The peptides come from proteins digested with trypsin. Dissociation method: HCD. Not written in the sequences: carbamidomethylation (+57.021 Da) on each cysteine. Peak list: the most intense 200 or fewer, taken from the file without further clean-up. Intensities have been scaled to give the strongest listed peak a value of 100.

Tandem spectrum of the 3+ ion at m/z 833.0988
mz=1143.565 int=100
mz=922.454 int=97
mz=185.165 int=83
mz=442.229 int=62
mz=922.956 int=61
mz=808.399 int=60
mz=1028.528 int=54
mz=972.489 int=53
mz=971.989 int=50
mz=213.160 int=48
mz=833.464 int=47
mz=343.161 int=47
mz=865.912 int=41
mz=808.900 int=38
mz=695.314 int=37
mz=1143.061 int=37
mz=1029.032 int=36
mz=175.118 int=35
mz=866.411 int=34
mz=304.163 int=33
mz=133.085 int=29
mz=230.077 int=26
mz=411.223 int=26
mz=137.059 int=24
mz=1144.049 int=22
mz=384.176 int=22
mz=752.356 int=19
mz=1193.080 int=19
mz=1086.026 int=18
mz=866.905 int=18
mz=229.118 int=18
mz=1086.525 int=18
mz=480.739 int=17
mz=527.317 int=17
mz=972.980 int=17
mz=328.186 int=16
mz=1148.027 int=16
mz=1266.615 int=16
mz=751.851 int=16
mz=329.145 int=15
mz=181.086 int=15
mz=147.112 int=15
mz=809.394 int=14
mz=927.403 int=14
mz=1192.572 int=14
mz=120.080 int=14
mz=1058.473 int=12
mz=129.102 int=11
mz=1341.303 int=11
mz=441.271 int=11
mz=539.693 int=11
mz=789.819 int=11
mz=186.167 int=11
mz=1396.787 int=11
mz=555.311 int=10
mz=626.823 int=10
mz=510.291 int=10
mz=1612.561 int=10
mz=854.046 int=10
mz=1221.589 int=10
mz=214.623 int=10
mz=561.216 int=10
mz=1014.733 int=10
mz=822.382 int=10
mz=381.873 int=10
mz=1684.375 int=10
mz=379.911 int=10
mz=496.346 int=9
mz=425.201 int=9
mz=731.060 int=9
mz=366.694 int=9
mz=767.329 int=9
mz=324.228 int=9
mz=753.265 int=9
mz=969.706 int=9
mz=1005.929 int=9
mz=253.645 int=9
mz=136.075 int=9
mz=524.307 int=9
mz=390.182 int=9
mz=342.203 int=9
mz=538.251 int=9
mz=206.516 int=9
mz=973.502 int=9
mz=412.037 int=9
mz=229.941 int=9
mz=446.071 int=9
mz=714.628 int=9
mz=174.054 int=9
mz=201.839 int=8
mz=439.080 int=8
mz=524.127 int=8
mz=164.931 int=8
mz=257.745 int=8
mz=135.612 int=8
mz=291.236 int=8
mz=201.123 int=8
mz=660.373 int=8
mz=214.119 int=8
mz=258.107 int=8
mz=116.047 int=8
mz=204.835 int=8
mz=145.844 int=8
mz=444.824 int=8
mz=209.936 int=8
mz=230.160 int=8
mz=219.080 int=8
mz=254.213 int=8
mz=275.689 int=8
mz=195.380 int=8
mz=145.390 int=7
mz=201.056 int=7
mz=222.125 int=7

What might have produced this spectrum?
LVNDLVLDLLNAEDEIREEER (99%)

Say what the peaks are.
175.118 (y1) | 304.163 (y2) | 480.739 (y7(2+)) | 538.251 (y8(2+)) | 695.314 (y11(2+)) | 751.851 (y12(2+)) | 808.399 (y13(2+)) | 865.912 (y14(2+)) | 922.454 (y15(2+)) | 971.989 (y16(2+)) | 1028.528 (y17(2+)) | 1143.061 (y19(2+)) | 213.160 (b2) | 442.229 (b4) | 555.311 (b5) | 1058.473 (y8-17) | 425.201 (b4-17) | 185.165 (a2) | 527.317 (a5) | 201.123 (DL-28 internal) | 214.119 (VN internal) | 229.118 (DL internal) | 230.077 (ND internal) | 328.186 (DLV internal) | 329.145 (VND internal) | 342.203 (LDL internal) | 343.161 (NDL internal) | 441.271 (DLVL internal) | 186.167 (a2 M+1) | 752.356 (y12(2+) M+1) | 808.900 (y13(2+) M+1) | 866.411 (y14(2+) M+1) | 866.905 (y14(2+) M+2) | 922.956 (y15(2+) M+1) | 972.489 (y16(2+) M+1) | 1029.032 (y17(2+) M+1)

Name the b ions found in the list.
b2, b4 and b5.

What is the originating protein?
Baculoviral IAP repeat-containing protein 3 (BIRC3, Q13489), residues 412 to 432.

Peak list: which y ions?
y1, y2, y7, y8, y11, y12, y13, y14, y15, y16, y17 and y19.

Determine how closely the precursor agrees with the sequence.
A theoretical m/z of 833.0975 puts the error at +1.5 ppm.